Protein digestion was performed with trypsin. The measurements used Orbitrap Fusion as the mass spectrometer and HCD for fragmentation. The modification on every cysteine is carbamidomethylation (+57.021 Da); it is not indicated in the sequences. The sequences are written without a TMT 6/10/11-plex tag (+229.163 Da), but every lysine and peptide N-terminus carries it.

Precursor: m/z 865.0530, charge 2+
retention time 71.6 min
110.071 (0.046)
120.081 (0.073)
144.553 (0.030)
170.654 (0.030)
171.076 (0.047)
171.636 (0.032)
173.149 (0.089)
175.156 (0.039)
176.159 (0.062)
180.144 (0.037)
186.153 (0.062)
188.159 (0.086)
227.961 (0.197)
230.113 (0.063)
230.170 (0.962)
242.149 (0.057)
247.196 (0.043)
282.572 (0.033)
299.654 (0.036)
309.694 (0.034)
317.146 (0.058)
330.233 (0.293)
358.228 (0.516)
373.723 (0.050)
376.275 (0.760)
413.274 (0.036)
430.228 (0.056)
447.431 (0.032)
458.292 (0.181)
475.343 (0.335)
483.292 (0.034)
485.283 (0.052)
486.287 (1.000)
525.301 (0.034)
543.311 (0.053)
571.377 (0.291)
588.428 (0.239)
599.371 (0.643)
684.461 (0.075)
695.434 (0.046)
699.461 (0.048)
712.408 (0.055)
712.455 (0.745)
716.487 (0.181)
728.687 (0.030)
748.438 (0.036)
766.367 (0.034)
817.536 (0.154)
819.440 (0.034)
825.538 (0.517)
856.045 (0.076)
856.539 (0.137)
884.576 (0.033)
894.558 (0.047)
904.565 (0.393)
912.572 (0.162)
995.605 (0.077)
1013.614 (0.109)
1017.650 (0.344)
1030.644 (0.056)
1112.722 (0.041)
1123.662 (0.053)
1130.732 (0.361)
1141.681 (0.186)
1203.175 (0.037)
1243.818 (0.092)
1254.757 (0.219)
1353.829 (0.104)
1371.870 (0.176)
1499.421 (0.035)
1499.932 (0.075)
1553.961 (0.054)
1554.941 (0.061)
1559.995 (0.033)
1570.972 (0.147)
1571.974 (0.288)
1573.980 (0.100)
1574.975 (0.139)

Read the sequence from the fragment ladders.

The precursor ion at m/z 865.0530 carries charge 2+, so its neutral mass is 1728.091 Da.

y series, read from the C-terminus, starting from water plus a proton (19.018):
y1 376.275: +357.257 = K(+229.16)
y2 475.343: +99.068 = V
y3 588.428: +113.085 = L/I
y4 716.487: +128.059 = Q
y5 817.536: +101.049 = T
y6 904.565: +87.029 = S
y7 1017.650: +113.085 = L/I
y8 1130.732: +113.082 = L/I
y9 1243.818: +113.086 = L/I
y10 1371.870: +128.052 = Q
The gap from the last y ion to the whole peptide (MH+) is 357.23, which corresponds to Q with the terminal +229.16

Here is the b series, read from the N-terminus and starting from a proton (1.007):
b1 358.228: +357.221 = Q with the terminal +229.16
b2 486.287: +128.059 = Q
b3 599.371: +113.084 = L/I
b4 712.455: +113.084 = L/I
b5 825.538: +113.083 = L/I
b6 912.572: +87.034 = S
b7 1013.614: +101.042 = T
b8 1141.681: +128.067 = Q
b9 1254.757: +113.076 = L/I
b10 1353.829: +99.072 = V
Difference between MH+ less water and the last b ion: 357.26 = K(+229.16)

We match the spectrum to QQILLSTQLVK, calculated mass 1728.092 Da. These steps cannot tell L from I.

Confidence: high, 99%
Explained peaks:
230.11  int. TQ
230.17  cleaved tag
242.15  int. QI
317.15  int. STQ
330.23  a1
358.23  b1
376.28  y1
430.23  int. LSTQ
458.29  a2
475.34  y2
486.29  b2
571.38  a3
588.43  y3
599.37  b3
684.46  a4
695.43  b4-17
699.46  y4-17
712.46  b4
716.49  y4
817.54  y5
825.54  b5
856.05  p-18^2+
856.54  p-17^2+
884.58  a6
894.56  b6-18
904.57  y6
912.57  b6
995.61  b7-18
1013.61  b7
1017.65  y7
1112.72  y8-18
1123.66  b8-18
1130.73  y8
1141.68  b8
1243.82  y9
1254.76  b9
1353.83  b10
1371.87  y10